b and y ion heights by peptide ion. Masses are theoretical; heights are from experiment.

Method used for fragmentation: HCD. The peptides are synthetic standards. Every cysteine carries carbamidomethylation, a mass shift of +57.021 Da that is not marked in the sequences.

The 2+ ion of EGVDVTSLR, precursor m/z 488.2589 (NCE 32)
175.119  16 y1
187.071  20 b2
286.140  2 b3
288.203  4 y2
375.235  25 y3
401.167  3 b4
476.283  100 y4
575.351  45 y5
690.378  91 y6
789.446  8 y7
846.468  9 y8

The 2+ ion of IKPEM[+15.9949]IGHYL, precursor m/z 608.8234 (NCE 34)
132.102  3 y1
242.186  27 b2
295.165  24 y2
432.224  19 y3
461.744  7 b8++
488.234  67 y8++
489.246  20 y4
543.276  4 b9++
552.281  17 y9++
602.330  11 y5
749.365  16 y6
878.408  11 y7
922.482  4 b8
975.460  100 y8

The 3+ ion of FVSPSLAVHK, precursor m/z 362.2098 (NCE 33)
147.113  22 y1
192.124  1 y3++
227.642  1 y4++
247.144  33 b2
284.172  100 y2
327.700  2 y6++
334.176  22 b3
376.227  46 y7++
383.240  26 y3
419.743  4 y8++
431.229  2 b4
454.277  59 y4
469.277  1 y9++
518.261  4 b5
567.361  30 y5
654.393  69 y6
751.446  16 y7
838.478  4 y8

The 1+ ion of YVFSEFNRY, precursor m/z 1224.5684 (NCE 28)
263.139  5 b2
338.182  2 y2
410.207  5 b3
452.225  4 y3
497.239  3 b4
599.294  24 y4
626.282  7 b5
728.336  4 y5
773.350  4 b6
815.368  4 y6
887.393  3 b7
962.437  3 y7
1043.495  26 b8
1061.505  100 y8